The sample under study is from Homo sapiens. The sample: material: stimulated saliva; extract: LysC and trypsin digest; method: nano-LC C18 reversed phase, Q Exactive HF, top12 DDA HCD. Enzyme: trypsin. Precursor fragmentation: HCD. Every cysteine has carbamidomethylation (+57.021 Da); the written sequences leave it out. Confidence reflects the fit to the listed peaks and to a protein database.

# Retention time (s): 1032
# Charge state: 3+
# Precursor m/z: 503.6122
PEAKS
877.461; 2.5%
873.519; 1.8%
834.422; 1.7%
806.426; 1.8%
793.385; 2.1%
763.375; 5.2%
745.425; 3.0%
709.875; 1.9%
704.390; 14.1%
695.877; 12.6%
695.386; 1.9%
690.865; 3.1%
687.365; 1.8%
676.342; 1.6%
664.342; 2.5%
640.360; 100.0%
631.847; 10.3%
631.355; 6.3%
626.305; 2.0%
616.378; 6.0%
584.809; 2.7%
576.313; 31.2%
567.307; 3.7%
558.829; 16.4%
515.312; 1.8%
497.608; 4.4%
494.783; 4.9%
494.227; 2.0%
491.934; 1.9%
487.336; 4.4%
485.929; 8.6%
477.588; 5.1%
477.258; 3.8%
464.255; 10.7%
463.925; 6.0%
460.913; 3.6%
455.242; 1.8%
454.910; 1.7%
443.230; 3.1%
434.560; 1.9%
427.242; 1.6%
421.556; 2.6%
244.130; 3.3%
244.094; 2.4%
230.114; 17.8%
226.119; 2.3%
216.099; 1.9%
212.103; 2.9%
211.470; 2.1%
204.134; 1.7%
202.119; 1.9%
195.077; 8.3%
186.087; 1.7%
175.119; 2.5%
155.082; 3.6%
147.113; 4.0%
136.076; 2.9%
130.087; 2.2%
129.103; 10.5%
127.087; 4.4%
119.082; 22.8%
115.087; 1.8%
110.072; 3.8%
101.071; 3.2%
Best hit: TQYSRKEEAIRK (99%)
Calculated monoisotopic mass: 1507.8107 Da
Mass error: +2.7 ppm
Share of listed intensity explained: 56%
Cleavages seen: 9 of 11
Species: Homo sapiens
Observed mass: 1507.815 Da
Peak identities: Imm-Q at 101.071, y1-H2O at 129.103, y1-NH3 at 130.087, Imm-Y at 136.076, y1 at 147.113, a2 at 202.119, b2-H2O at 212.103, b2 at 230.114, y10^3+ at 427.242, y4 at 487.336, precursor-H2O^3+ at 497.608, y8^2+ at 515.312, y9^2+ at 558.829, y5 at 616.378, y10-H2O^2+ at 631.355, y10-NH3^2+ at 631.847, y10^2+ at 640.360, y11-H2O^2+ at 695.386, y11-NH3^2+ at 695.877, y11^2+ at 704.390, y6 at 745.425, y7 at 873.519